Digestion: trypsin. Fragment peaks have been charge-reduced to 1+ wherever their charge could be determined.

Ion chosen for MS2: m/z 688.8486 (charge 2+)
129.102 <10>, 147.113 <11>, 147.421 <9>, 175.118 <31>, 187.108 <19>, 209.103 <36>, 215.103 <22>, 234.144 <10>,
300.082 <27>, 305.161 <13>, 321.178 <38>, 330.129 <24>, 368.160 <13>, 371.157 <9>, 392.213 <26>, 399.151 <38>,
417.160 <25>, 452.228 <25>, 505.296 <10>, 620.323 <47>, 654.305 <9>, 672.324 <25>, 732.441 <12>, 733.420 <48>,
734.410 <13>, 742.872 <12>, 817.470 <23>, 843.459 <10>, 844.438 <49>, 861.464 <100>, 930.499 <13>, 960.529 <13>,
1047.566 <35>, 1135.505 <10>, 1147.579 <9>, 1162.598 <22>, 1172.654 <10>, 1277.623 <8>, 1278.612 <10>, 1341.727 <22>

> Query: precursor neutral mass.
In daltons, 1375.683, from (m/z − 1.00728) × 2.

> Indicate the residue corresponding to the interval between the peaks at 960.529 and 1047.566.
gap=87.037; residue=serine (S); residue mass=87.032

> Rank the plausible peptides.
* VN[Deamidated]DSVQLDIASSK | confident, 99%

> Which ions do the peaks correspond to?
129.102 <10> [y1-18], 147.113 <11> [y1], 147.421 <9> [?], 175.118 <31> [?], 187.108 <19> [a2], 209.103 <36> [?], 215.103 <22> [b2], 234.144 <10> [y2],
300.082 <27> [?], 305.161 <13> [?], 321.178 <38> [y3], 330.129 <24> [b3], 368.160 <13> [?], 371.157 <9> [?], 392.213 <26> [y4], 399.151 <38> [b4-18],
417.160 <25> [b4], 452.228 <25> [?], 505.296 <10> [y5], 620.323 <47> [y6], 654.305 <9> [?], 672.324 <25> [?], 732.441 <12> [?], 733.420 <48> [y7],
734.410 <13> [?], 742.872 <12> [?], 817.470 <23> [?], 843.459 <10> [y8-18], 844.438 <49> [y8-17], 861.464 <100> [y8], 930.499 <13> [?], 960.529 <13> [y9],
1047.566 <35> [y10], 1135.505 <10> [?], 1147.579 <9> [?], 1162.598 <22> [y11], 1172.654 <10> [?], 1277.623 <8> [y12], 1278.612 <10> [?], 1341.727 <22> [?]

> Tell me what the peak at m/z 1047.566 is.
Ion: y10. m/z: 1047.566. Corresponds to the last 10 residues (SVQLDIASSK), charge 1+.

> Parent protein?
40S ribosomal protein S4 (LOC113495374, A0A7E5VNH5, Trichoplusia ni), residues 156 to 168.

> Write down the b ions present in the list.
b2, b3 and b4.